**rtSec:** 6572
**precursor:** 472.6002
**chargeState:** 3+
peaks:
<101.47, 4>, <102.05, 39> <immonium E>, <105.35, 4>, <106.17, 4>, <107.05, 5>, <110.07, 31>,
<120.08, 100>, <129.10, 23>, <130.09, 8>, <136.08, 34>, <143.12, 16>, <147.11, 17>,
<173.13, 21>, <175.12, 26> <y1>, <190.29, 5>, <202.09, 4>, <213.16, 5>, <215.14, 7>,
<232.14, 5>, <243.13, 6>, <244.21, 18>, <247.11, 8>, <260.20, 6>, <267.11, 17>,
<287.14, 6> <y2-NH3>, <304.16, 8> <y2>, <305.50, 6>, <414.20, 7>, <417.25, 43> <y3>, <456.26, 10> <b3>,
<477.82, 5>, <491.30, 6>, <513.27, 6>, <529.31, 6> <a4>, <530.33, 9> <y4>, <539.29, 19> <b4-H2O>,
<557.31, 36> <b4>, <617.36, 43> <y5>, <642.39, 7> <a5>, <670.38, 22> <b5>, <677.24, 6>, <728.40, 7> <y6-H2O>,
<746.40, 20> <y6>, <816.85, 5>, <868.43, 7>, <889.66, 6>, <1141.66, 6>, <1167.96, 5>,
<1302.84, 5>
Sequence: (+57.02)-RLETLESILER, probability 65%; or RLE(+57.02)TLESILER, probability 5%

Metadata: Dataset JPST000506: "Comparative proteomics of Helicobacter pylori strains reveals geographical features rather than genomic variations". Sample conditions: organism: Helicobacter pylori. Proteins were subjected to digestion with trypsin.